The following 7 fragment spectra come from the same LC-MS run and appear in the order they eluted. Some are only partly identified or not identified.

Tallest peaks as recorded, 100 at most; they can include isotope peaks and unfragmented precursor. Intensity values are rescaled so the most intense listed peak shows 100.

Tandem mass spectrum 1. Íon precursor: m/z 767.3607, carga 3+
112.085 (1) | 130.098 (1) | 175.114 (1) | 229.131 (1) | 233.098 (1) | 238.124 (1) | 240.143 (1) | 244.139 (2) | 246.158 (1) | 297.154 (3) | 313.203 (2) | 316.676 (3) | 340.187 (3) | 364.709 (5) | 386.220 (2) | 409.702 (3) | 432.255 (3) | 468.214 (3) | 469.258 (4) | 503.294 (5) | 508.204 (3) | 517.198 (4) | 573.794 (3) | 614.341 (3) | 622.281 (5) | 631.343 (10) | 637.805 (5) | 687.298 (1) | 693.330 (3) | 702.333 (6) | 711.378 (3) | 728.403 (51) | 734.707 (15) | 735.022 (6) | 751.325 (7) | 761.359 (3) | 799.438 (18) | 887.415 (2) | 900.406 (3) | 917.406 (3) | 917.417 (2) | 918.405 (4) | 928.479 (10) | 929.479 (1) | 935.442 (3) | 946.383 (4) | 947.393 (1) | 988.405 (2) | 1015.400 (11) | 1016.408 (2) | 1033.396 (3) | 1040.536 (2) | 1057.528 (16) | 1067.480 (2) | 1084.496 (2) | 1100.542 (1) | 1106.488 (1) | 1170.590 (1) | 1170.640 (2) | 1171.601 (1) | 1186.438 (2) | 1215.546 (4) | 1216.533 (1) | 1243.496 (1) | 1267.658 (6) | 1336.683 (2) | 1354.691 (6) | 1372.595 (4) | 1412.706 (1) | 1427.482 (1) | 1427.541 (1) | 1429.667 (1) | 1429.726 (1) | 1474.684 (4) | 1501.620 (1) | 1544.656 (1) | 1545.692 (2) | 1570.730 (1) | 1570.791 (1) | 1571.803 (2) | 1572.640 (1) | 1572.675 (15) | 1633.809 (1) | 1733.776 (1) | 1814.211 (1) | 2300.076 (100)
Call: RRSSYS(ph)ESPLEEAPQASVAR (prob. 40%) or RRS(ph)SYSESPLEEAPQASVAR (prob. 25%) or RRSS(ph)YSESPLEEAPQASVAR (prob. 25%)
The fragments leave the site open.
Peak labels (first sequence):
y2-NH3 229.131
b4 2+ 244.139
y2 246.158
APQ internal 297.154
b2 313.203
PLE internal 340.187
y7 2+ 364.709
y4 432.255
b8-H3PO4 2+ 468.214
b4-H2O 469.258
y5 503.294
b8-H2O 2+ 508.204
b8 2+ 517.198
b10 2+ 622.281
y6 631.343
b11-H3PO4 2+ 637.805
b12-H3PO4 2+ 702.333
y7-NH3 711.378
y7 728.403
p-H3PO4 3+ 734.707
b12 2+ 751.325
p-H2O 3+ 761.359
y8 799.438
y9 928.479
y9 isotope 929.479
b8-H3PO4 935.442
b7 946.383
b7 isotope 947.393
b8-H2O 1015.400
b8-H2O isotope 1016.408
b8 1033.396
y10 1057.528
y11 1170.590
y12 1267.658
y13-H2O 1336.683
y13 1354.691
b11 1372.595
b13-H3PO4 1474.684
b12 1501.620
b13 1572.675

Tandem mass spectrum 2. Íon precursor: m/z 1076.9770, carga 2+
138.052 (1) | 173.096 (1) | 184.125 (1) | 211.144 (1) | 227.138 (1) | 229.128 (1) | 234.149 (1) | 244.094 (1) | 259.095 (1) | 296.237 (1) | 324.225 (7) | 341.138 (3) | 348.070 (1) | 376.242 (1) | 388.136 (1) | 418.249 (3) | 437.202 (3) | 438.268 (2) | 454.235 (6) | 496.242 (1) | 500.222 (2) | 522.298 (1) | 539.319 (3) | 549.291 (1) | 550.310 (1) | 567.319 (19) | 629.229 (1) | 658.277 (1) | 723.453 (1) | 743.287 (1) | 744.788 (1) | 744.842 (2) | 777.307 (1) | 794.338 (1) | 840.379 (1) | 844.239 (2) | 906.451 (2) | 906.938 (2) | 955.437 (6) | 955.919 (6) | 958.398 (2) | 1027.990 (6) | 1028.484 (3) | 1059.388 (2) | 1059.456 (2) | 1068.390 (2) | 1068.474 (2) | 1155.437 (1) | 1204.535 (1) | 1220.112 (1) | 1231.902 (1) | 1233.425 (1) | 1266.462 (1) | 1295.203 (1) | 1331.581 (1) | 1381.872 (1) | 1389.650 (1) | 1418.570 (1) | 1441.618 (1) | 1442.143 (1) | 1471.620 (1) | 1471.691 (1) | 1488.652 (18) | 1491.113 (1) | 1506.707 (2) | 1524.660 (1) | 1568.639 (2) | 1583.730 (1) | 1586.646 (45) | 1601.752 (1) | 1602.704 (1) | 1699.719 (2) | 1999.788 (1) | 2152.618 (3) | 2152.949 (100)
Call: NEPLIPASDEENWSGSLS(ph)K (prob. 45%) or NEPLIPASDEENWSGS(ph)LSK (prob. 25%) or NEPLIPASDEENWS(ph)GSLSK (prob. 20%)
The fragments leave the site open.
Peak labels (first sequence):
PL internal 211.144
b2 244.094
EE internal 259.095
b4-NH3 437.202
b4 454.235
a5 539.319
b5 567.319
y6 658.277
y14-H3PO4 2+ 744.842
y17-H3PO4 2+ 906.451
y17 2+ 955.437
y8 958.398
p-H3PO4 2+ 1027.990
p-H3PO4 2+ isotope 1028.484
p-NH3 2+ 1068.474
y12 1418.570
y14-H3PO4 1488.652
y14-H2O 1568.639
y14 1586.646
y15-H3PO4 1601.752
y15 1699.719
p 2152.949

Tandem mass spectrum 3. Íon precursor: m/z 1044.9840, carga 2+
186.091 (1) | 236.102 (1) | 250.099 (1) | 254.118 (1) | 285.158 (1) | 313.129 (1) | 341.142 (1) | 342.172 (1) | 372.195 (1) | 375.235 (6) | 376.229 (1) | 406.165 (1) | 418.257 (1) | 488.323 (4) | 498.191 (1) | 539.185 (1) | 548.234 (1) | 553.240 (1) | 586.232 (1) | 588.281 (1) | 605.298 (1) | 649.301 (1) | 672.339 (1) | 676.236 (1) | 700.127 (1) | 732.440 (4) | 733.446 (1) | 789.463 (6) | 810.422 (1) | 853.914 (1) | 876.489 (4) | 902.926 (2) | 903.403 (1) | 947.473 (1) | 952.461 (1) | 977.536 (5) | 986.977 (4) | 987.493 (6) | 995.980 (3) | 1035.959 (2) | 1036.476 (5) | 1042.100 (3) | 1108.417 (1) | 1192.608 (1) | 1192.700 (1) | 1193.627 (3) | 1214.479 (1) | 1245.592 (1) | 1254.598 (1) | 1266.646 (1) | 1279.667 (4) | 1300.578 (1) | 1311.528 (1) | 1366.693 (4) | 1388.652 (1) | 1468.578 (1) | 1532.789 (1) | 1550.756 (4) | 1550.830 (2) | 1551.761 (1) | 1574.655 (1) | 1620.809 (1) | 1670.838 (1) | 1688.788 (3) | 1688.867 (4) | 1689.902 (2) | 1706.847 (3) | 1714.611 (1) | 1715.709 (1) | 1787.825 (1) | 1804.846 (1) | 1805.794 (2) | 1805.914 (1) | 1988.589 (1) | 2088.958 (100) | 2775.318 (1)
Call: NAVSS(ph)PSSSSQTSGPFLSLR (prob. 75%) or NAVS(ph)SPSSSSQTSGPFLSLR (prob. 25%)
The fragments leave the site open.
Peak labels (first sequence):
b3 285.158
y3 375.235
y4 488.323
b5 539.185
y6 732.440
y6 isotope 733.446
y7 789.463
y17-H3PO4 2+ 853.914
y8 876.489
y17 2+ 902.926
y18 2+ 952.461
y9 977.536
p-H3PO4 2+ 995.980
p-H2O 2+ 1035.959
p-NH3 2+ 1036.476
y11 1192.608
y12 1279.667
y13 1366.693
y15-H2O 1532.789
y15 1550.756
y15 isotope 1551.761
y17-H3PO4 1706.847
y17 1804.846
y18-H3PO4 1805.914
p 2088.958

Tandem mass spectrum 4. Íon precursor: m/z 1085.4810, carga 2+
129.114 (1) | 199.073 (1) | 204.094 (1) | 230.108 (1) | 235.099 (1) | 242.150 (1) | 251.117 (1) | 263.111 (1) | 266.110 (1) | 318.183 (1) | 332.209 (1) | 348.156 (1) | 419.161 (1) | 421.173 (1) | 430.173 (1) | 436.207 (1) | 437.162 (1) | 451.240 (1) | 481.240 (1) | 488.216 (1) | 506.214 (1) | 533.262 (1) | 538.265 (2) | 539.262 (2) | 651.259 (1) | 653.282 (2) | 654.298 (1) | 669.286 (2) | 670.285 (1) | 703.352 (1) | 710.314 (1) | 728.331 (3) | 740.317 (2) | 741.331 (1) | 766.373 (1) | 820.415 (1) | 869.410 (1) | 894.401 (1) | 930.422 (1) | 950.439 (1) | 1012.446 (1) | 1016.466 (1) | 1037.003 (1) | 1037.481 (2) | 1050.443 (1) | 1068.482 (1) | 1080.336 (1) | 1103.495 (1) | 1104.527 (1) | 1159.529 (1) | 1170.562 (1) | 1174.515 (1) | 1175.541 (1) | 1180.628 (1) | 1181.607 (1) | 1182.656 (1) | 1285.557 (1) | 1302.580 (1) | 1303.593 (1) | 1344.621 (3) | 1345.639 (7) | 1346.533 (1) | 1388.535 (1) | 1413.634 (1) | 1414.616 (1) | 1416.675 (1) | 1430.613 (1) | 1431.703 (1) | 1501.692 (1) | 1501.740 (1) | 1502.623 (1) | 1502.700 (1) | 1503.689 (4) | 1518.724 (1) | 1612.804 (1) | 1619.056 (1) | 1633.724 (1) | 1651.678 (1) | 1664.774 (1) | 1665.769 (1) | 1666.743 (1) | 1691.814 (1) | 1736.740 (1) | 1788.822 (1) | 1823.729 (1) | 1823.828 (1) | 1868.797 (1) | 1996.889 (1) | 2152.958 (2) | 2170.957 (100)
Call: SPYSAYAQQASSYLDGYGNK (prob. 90%)
Error: -8.1 ppm
Intensity explained: 12%
Bond coverage: 12 of 19
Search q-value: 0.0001
Peak labels:
b3 348.156
y4 481.240
b5-H2O 488.216
b5 506.214
y5 538.265
y6 653.282
b6 669.286
b6 isotope 670.285
b7 740.317
y7 766.373
y9 1016.466
b10-NH3 1050.443
y10 1103.495
y11 1174.515
y12-NH3 1285.557
y12 1302.580
y12 isotope 1303.593
y13-NH3 1413.634
y14 1501.692
y15 1664.774
y15 isotope 1665.769

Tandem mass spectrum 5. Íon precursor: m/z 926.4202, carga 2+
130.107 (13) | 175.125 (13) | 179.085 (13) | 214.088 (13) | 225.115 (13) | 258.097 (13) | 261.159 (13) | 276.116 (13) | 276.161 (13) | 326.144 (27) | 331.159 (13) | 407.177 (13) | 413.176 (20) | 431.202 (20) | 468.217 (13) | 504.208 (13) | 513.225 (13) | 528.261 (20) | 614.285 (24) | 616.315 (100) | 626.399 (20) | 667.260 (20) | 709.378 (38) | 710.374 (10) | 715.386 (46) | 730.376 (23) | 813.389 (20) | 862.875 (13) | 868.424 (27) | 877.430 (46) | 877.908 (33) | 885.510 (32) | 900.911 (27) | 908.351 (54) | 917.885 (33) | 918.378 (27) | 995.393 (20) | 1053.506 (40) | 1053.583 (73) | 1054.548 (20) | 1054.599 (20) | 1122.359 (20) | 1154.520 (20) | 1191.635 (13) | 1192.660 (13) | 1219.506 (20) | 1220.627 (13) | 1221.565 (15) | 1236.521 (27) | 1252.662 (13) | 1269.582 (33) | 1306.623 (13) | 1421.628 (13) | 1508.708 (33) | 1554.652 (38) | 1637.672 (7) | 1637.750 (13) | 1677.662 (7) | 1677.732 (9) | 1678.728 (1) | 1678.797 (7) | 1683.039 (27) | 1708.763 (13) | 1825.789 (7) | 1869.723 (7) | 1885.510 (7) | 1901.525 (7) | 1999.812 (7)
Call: GASQSNSS(ph)PAGLVGGNNVR (prob. 70%) or GASQSNS(ph)SPAGLVGGNNVR (prob. 10%) or GASQS(ph)NSSPAGLVGGNNVR (prob. 10%)
The fragments leave the site open.
Peak labels (first sequence):
b4-H2O 326.144
b5-H2O 413.176
y6 616.315
y7 715.386
y17-H3PO4 2+ 813.389
p-H3PO4 2+ 877.430
y9 885.510
y11 1053.583
b13-NH3 1219.506
b13 1236.521
y14 1421.628
y15 1508.708
b18 1677.732
b18 isotope 1678.728

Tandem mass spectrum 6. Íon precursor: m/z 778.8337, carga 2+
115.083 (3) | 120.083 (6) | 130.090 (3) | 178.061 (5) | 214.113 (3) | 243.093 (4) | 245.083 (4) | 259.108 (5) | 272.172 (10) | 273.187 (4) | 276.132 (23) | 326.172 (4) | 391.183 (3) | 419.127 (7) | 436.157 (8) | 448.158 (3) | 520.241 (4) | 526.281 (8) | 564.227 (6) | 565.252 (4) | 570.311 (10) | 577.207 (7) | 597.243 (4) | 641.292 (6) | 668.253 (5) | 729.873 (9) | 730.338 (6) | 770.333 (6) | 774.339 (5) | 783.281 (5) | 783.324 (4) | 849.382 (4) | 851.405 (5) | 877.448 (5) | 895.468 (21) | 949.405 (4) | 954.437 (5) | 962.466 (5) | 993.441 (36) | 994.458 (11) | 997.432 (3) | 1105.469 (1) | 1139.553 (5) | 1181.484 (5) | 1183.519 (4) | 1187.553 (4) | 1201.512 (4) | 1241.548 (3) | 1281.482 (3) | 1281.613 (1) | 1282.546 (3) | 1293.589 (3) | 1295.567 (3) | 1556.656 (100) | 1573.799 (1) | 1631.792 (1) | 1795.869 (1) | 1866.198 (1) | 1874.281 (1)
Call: FQC(cam)QPLDAGTS(ph)PR (prob. 90%) or FQC(cam)QPLDAGT(ph)SPR (prob. 10%)
The fragments leave the site open.
Error: +2.4 ppm
Intensity explained: 57%
Bond coverage: 5 of 12
Peak labels (first sequence):
Imm-F 120.083
b2-NH3 259.108
y2 272.172
b2 276.132
PLD internal 326.172
b3 436.157
b4 564.227
y6-H3PO4 570.311
y5 597.243
p-NH3 2+ 770.333
y9-H3PO4 895.468
y9 993.441
p 1556.656

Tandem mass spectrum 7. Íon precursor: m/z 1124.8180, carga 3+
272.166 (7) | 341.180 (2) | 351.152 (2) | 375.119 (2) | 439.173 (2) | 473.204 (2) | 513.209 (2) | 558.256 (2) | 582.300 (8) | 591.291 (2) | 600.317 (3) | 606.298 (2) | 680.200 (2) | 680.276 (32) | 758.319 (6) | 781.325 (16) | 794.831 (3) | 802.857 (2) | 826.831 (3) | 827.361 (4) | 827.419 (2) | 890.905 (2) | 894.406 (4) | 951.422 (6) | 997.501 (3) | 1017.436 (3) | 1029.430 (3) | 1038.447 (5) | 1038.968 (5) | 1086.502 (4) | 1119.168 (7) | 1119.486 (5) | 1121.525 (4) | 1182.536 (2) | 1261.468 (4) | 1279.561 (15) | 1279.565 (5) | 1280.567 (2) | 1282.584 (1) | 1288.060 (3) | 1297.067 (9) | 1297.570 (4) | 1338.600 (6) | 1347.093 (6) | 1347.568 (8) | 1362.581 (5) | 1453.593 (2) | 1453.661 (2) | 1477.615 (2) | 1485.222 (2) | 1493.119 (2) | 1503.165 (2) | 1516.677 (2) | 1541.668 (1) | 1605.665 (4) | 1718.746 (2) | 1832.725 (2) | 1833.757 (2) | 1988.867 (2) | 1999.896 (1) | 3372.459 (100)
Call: KEENGEASTADETGGGALDSSSPSGSGITPGSS(ph)PR (prob. 85%) or something else (prob. 15%)
Error: +1.4 ppm
Intensity explained: 36%
Bond coverage: 14 of 34
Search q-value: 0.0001
Peak labels:
y2 272.166
y3 439.173
b5 558.256
y6-H3PO4 582.300
y13-H3PO4 2+ 591.291
y6 680.276
b7 758.319
y7 781.325
b8-H2O 827.361
y8 894.406
y9 951.422
y11-H3PO4 997.501
b10 1017.436
y10 1038.447
y12 1182.536
y13 1279.565
y13 isotope 1280.567
b28-NH3 2+ 1288.060
b29 2+ 1347.093
b13 1362.581
y15 1453.661
b21-H2O 1988.867

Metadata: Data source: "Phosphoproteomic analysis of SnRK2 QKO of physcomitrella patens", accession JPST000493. The sample: organism: Physcomitrella patens. The digestion used trypsin. The spectra were recorded on TripleTOF 5600.